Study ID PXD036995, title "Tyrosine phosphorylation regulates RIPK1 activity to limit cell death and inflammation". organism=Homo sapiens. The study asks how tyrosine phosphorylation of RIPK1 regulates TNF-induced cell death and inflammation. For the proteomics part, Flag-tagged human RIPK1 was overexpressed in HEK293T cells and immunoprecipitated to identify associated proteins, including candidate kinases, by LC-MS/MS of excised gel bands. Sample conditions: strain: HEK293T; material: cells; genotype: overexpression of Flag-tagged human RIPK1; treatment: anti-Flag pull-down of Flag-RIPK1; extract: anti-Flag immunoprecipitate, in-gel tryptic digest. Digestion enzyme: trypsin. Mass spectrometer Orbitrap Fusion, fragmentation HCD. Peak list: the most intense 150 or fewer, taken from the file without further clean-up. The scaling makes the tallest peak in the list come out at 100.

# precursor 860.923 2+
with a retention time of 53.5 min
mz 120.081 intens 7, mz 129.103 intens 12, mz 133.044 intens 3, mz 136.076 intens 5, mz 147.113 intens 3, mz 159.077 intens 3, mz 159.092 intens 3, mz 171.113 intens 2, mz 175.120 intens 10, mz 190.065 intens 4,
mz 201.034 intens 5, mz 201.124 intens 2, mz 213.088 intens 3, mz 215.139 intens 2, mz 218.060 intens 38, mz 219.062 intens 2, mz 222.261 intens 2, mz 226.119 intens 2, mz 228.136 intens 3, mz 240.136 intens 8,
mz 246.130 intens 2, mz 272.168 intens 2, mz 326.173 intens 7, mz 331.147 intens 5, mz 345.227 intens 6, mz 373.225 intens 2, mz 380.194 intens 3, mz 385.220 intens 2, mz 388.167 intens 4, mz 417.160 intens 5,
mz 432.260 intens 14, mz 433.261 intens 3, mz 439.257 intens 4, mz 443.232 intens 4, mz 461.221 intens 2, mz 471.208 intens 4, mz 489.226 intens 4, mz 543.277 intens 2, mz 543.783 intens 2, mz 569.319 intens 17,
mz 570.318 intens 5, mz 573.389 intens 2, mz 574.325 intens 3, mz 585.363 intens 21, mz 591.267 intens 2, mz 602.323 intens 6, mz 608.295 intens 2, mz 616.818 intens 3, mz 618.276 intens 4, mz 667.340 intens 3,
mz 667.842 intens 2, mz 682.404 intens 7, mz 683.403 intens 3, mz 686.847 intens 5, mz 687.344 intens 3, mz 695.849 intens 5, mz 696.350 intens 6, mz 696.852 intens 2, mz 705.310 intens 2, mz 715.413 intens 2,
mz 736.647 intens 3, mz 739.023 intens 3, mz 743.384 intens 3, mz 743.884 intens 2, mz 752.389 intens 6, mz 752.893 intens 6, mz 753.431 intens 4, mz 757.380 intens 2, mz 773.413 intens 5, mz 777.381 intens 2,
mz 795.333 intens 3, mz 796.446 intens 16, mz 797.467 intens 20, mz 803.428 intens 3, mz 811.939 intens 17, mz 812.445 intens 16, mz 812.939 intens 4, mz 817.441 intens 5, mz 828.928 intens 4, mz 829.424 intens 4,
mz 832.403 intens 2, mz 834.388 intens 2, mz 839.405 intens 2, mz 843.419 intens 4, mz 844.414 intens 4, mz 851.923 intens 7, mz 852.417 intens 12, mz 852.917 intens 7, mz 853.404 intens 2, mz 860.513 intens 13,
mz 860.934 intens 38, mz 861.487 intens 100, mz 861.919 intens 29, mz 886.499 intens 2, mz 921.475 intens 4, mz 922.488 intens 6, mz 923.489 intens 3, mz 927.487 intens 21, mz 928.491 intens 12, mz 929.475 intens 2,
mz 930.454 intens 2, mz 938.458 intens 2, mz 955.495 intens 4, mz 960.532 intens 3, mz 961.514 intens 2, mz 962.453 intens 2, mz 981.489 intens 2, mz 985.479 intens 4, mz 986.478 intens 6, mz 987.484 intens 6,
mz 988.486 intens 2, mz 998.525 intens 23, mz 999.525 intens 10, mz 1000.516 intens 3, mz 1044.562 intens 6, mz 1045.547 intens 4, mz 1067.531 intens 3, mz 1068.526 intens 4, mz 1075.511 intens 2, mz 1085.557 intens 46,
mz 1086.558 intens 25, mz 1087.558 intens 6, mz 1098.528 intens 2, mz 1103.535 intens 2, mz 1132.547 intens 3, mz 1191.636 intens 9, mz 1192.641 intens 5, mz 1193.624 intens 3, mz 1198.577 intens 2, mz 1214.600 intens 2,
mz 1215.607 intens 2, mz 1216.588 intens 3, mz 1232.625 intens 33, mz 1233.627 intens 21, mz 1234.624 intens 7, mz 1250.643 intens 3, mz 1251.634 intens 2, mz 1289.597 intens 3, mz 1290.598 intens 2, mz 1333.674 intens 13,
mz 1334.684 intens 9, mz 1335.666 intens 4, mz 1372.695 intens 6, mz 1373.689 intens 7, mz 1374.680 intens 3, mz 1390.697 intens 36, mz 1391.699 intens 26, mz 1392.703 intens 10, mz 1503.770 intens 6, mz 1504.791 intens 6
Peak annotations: 175.120 [y1]; 345.227 [y3]; 432.260 [y4]; 569.319 [y5]; 682.404 [y6]; 796.446 [y7]; 927.487 [y8]; 998.525 [y9]; 1085.557 [y10]; 543.277 [y10++]; 1232.625 [y11]; 616.818 [y11++]; 1333.674 [y12]; 667.340 [y12++]; 1390.697 [y13]; 695.849 [y13++]; 1503.770 [y14]; 752.389 [y14++]; 832.403 [y15++]; 218.060 [b2]; 331.147 [b3]; 388.167 [b4]; 981.489 [y9-NH3]; 1068.526 [y10-NH3]; 1215.607 [y11-NH3]; 1372.695 [y13-H2O]; 686.847 [y13-H2O++]; 743.384 [y14-H2O++]; 471.208 [b5-H2O]; 618.276 [b6-H2O]; 705.310 [b7-H2O]; 190.065 [a2]; 851.923 [precursor-H2O++]; 159.077 [int. GT]; 171.113 [int. IG]; 228.136 [int. NL]; 120.081 [Imm-F]; 133.044 [Imm-C(cam)]; 219.062 [b2 13C]; 433.261 [y4 13C]; 543.783 [y10++ 13C]; 570.318 [y5 13C]; 667.842 [y12++ 13C]; 683.403 [y6 13C]; 687.344 [y13-H2O++ 13C]; 696.350 [y13++ 13C]; 696.852 [y13++ 13C2]; 743.884 [y14-H2O++ 13C]; 752.893 [y14++ 13C]; 852.417 [precursor-H2O++ 13C]; 852.917 [precursor-H2O++ 13C2]; 928.491 [y8 13C]; 999.525 [y9 13C]; 1086.558 [y10 13C]; 1087.558 [y10 13C2]; 1233.627 [y11 13C]; 1234.624 [y11 13C2]; 1334.684 [y12 13C]; 1373.689 [y13-H2O 13C]; 1391.699 [y13 13C]; 1392.703 [y13 13C2]
Best candidate: GC(+57.02)IGTFSAMNLHSGLR (confidence 0.99)
Formula: C72H117N23O22S2
Calculated monoisotopic mass: 1719.8185 Da
Bonds covered: 14 of 15
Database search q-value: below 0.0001